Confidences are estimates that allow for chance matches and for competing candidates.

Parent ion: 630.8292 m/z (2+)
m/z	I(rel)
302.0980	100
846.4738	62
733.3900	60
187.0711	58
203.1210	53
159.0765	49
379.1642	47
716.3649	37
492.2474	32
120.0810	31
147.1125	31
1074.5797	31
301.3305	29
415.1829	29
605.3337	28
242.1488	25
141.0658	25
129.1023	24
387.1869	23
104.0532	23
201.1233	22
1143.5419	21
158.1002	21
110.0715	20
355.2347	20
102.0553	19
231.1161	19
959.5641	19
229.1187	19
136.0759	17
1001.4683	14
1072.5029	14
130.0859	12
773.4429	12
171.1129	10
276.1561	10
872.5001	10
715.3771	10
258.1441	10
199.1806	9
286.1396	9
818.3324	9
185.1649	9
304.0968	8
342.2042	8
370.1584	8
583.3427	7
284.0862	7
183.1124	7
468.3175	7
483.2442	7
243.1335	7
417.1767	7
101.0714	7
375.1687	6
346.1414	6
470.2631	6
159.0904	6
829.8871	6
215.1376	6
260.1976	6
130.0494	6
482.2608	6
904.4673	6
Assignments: 101.0714: imm(Q) | 102.0553: imm(E) | 129.1023: y1-H2O | 130.0859: y1-NH3 | 147.1125: y1 | 159.0765: a2 | 187.0711: b2 | 201.1233: int(DL-CO) | 229.1187: int(DL) | 242.1488: int(IQ) | 258.1441: y2-H2O | 276.1561: y2 | 284.0862: b3-H2O | 302.0980: b3 | 342.2042: int(DLI) | 346.1414: int(LCE) | 355.2347: int(LIQ) | 379.1642: y3 | 387.1869: a4 | 415.1829: b4 | 468.3175: int(LIQI) | 470.2631: int(DLIQ) | 492.2474: y4 | 605.3337: y5 | 715.3771: y6-H2O | 716.3649: y6-NH3 | 733.3900: y6 | 846.4738: y7 | 959.5641: y8 | 1074.5797: y9
Best hit: GEDLIQILCEK - confident
Modified residues: none | Elemental formula: C54H93N13O19S | Precursor error: +0.6 ppm | Intensity explained: 64% | Backbone bonds with an ion: 9 of 10 | Species: Mus musculus | Stretches of unproven order: G1-E2

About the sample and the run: The sample derives from Mus musculus. Sample details: strain: C57BL/10J; extract: SDS lysate, MED FASP LysC and trypsin digest. The protease used was trypsin. How were the spectra acquired? On Q Exactive HF, using HCD.